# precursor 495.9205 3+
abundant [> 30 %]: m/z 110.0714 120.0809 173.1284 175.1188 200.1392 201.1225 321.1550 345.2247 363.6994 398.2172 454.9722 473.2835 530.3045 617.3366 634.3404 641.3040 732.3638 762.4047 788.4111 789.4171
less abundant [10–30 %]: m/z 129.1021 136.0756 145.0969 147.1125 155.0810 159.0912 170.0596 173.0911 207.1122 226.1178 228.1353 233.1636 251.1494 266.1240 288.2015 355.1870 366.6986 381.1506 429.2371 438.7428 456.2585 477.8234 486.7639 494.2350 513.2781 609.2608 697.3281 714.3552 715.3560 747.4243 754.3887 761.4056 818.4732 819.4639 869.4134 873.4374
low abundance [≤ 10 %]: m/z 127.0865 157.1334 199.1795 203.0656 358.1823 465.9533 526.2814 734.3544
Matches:
1. FLHQDIDSGQGIR, 0.90
Modifications: none
Elemental formula: C64H100N20O21
Theoretical neutral mass: 1484.7372 Da
Intensity explained: 49%
Neutral mass: 1484.740 Da
Stretches of unproven order: F1-H3
Labelled peaks:
y6 617.3366
y3 345.2247
y7 732.3638
b5 641.3040
y5 530.3045
immonium F 120.0809
y4 473.2835
immonium H 110.0714
y1 175.1188
b5^2 321.1550
b3 398.2172
internal-HQD 381.1506
internal-LH 251.1494
y4-NH3 456.2585
b7 869.4134
internal-LHQD 494.2350
b6 754.3887
y7-H2O 714.3552
a2 233.1636
y2 288.2015
y5-NH3 513.2781
internal-HQ 266.1240
internal-DS 203.0656
b4 526.2814

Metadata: Organism of origin: Homo sapiens. How were the ions fragmented? By HCD.